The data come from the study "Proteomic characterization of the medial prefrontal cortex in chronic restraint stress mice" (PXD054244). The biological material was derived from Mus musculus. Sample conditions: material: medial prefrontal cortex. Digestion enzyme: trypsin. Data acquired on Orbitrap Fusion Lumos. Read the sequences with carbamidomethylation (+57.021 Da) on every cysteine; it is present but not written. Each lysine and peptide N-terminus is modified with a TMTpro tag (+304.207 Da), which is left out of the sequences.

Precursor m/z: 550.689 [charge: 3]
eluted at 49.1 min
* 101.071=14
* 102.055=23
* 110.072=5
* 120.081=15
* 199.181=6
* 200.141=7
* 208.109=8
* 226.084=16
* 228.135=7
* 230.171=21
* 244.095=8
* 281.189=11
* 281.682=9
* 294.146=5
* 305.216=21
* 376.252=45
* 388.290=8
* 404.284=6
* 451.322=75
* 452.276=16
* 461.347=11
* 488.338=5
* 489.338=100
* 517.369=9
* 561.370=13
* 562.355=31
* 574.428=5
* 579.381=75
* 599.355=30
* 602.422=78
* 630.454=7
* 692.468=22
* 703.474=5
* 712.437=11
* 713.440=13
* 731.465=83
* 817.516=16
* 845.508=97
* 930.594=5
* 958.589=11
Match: AIIENLIQK (99%)
PTMs: only the fixed ones
Formula: C63[13C]14H134N14[15N]4O20
Monoisotopic mass: 1649.0373 Da
Intensity explained: 82%
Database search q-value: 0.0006
Protein: Carboxypeptidase D (Cpd, O89001)
Residues: 1075-1083
Organism: Mus musculus
Precursor neutral mass: 1649.045 Da
Residues the ladder does not order: none
Assigned peaks:
* 451.322 = y1
* 579.381 = y2
* 692.468 = y3
* 376.252 = b1
* 489.338 = b2
* 602.422 = b3
* 731.465 = b4
* 845.508 = b5
* 958.589 = b6
* 561.370 = y2-H2O
* 562.355 = y2-NH3
* 281.682 = y2-NH3++
* 461.347 = a2
* 574.428 = a3
* 703.474 = a4
* 817.516 = a5
* 930.594 = a6
* 200.141 = int(NL-CO)
* 226.084 = int(EN-H2O)
* 228.135 = int(NL)
* 244.095 = int(EN)
* 101.071 = imm(Q)
* 102.055 = imm(E)
* 305.216 = tag ion